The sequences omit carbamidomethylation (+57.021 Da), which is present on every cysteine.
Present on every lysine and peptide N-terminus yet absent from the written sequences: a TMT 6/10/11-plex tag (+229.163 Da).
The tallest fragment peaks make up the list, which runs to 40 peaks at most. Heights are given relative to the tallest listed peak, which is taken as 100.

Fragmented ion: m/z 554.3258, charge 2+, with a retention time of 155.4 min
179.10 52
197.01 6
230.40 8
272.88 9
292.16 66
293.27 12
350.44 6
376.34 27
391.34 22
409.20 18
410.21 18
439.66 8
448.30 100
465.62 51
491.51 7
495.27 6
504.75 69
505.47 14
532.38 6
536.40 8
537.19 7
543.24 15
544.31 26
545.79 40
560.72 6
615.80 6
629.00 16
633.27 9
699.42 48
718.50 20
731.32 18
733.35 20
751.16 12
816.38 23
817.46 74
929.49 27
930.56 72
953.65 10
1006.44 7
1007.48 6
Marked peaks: y1 at 179.10, y2 at 292.16, y3 at 391.34, y6 at 731.32, b5 at 816.38, b6 at 929.49, b4-H2O at 699.42
ID: FLQVVLC (95%)
Modifications: only the fixed ones | Elemental formula: C49[13C]4H87N10[15N]O12S | Precursor error: +0.9 ppm | Bonds covered: 4 of 6 | Measured neutral mass: 1106.637 Da | Residues whose order the peaks leave open: L2-V4

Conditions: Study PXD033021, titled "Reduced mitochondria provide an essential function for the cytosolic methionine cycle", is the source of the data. Origin (species): Paratrimastix pyriformis. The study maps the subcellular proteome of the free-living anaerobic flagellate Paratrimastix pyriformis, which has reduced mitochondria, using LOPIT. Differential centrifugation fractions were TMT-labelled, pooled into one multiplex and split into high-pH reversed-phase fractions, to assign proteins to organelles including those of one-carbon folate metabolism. The sample was digested using trypsin. Spectra were recorded on Orbitrap Fusion using CID fragmentation. Fragments were measured at unit resolution, so match them within 0.5 m/z.